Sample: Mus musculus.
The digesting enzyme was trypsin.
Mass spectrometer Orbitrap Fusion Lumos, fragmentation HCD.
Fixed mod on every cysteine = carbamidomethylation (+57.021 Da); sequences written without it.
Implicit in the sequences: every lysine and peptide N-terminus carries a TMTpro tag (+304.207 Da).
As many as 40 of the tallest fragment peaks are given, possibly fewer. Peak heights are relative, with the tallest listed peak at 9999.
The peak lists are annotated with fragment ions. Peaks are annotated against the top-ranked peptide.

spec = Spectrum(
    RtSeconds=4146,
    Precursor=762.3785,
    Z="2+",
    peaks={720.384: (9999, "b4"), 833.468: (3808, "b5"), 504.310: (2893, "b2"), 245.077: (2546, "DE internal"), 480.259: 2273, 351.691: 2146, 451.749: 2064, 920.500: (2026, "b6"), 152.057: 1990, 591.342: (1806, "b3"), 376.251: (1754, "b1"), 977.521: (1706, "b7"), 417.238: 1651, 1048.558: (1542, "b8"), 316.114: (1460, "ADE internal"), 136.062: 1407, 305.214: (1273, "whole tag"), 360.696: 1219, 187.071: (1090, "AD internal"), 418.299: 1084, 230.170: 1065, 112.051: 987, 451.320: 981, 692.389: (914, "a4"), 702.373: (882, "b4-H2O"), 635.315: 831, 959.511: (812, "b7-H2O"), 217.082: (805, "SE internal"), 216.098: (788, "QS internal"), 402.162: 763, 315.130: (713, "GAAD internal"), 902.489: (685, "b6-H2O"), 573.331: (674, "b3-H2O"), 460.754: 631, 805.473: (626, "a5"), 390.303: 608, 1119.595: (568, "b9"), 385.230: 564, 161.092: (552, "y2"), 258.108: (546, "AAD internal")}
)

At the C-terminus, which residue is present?
Alanine, symbol A.

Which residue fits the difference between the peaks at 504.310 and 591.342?
The distance between the peaks is 87.032, which fits the residue mass of serine (S), 87.032.

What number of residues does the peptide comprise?
13 residues in total.

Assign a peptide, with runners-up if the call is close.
{"AQSELSGAADEAA": "99%"}

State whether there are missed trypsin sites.
No, none.

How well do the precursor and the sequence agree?
m/z (calc) = 762.3791; error = -0.7 ppm.